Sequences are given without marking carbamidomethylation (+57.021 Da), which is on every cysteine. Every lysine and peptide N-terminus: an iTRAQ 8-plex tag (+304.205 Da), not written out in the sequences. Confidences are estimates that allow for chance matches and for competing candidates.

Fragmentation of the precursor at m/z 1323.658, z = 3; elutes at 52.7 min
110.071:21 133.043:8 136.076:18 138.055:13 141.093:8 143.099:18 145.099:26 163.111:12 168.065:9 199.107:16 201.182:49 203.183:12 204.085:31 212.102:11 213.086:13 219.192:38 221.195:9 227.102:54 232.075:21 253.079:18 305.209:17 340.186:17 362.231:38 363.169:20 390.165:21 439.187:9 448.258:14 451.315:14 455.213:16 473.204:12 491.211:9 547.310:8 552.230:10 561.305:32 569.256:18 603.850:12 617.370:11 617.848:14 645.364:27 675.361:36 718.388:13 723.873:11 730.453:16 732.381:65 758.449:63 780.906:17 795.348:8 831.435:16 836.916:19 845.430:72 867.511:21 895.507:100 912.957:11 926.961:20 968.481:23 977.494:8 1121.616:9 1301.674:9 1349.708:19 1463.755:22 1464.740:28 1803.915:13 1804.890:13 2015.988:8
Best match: GPWIHPEIDNPEYTPDPEIYKYDEVCAL
Assignment confidence: 99%
Lower-ranked matches: none close
Mods: only the fixed ones; Explained intensity: 71%; Termini: one end was not made by the enzyme
Labelled peaks:
110.071 21 H immonium
133.043 8 C(cam) immonium
136.076 18 Y immonium
138.055 13 ?
141.093 8 ?
143.099 18 ?
145.099 26 ?
163.111 12 ?
168.065 9 ?
199.107 16 int TP
201.182 49 ?
203.183 12 ?
204.085 31 ?
212.102 11 int NP
213.086 13 int PD
219.192 38 ?
221.195 9 ?
227.102 54 int PE
232.075 21 int CA
253.079 18 ?
305.209 17 ?
340.186 17 int PEI
362.231 38 b(1)
363.169 20 y(3)
390.165 21 int PEY
439.187 9 ?
448.258 14 b(5)(2+)
451.315 14 ?
455.213 16 int PEID
473.204 12 ?
491.211 9 int PEYT
547.310 8 ?
552.230 10 ?
561.305 32 b(7)(2+)
569.256 18 int PEIDN
603.850 12 ?
617.370 11 a(3)
617.848 14 b(8)(2+)
645.364 27 b(3)
675.361 36 b(9)(2+)
718.388 13 ?
723.873 11 b(10)-17(2+)
730.453 16 a(4)
732.381 65 b(10)(2+)
758.449 63 b(4)
780.906 17 b(11)(2+)
795.348 8 ?
831.435 16 ?
836.916 19 b(12)-17(2+)
845.430 72 b(12)(2+)
867.511 21 a(5)
895.507 100 b(5)
912.957 11 ?
926.961 20 b(13)(2+)
968.481 23 b(14)-18(2+)
977.494 8 b(14)(2+)
1121.616 9 ?
1301.674 9 y(8)
1349.708 19 b(9)
1463.755 22 b(10)
1464.740 28 y(9)
1803.915 13 y(12)
1804.890 13 ?
2015.988 8 y(14)

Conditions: The analysed material came from Penaeus vannamei. Experimental condition: material: hepatopancreas; treatment: white spot syndrome virus infection; time: 12 h post infection. Digestion enzyme: trypsin. Instrument = Q Exactive HF.